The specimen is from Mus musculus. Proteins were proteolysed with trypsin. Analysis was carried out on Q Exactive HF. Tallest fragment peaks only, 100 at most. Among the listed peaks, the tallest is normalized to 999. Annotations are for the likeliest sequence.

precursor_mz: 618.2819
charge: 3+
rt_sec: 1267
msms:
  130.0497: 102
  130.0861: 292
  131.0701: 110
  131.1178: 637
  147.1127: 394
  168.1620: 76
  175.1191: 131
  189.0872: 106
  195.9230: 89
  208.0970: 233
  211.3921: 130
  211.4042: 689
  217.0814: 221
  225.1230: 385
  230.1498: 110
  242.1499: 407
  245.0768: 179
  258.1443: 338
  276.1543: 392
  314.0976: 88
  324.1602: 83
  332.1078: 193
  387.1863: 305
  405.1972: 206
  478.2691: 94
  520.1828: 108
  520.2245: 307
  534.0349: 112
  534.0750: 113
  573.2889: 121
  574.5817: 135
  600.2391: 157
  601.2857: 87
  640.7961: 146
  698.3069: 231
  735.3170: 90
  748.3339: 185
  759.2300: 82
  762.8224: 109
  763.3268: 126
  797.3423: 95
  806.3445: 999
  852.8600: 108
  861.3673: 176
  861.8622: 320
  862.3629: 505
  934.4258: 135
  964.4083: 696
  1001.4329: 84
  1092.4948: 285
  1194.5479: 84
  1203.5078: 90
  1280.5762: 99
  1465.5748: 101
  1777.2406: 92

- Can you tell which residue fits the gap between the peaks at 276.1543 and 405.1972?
  A gap of 129.0429 fits glutamate (E), residue mass 129.0426.

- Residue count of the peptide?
  Number of residues: 16.

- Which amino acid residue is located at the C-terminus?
  It is lysine (K).

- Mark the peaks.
  147.1127 → y1
276.1543 → y2
405.1972 → y3
520.2245 → y4
748.3339 → y6
964.4083 → y8
1092.4948 → y9
1280.5762 → y11
640.7961 → y11^2
698.3069 → y12^2
762.8224 → y13^2
806.3445 → y14^2
242.1499 → b2
130.0861 → y1-NH3
258.1443 → y2-H2O
387.1863 → y3-H2O
601.2857 → y5-H2O
797.3423 → y14-H2O^2
861.3673 → y15-H2O^2
861.8622 → y15-NH3^2
225.1230 → b2-NH3
189.0872 → internal ST
217.0814 → internal SE
230.1498 → internal TK
245.0768 → internal ED
314.0976 → internal SED-H2O
332.1078 → internal SED
763.3268 → y13^2 iso1
862.3629 → y15-NH3^2 iso1

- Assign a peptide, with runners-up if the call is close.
  LQSEDSTKSEEVDEEK
Estimated probability: 0.99
Lower-ranked matches: none found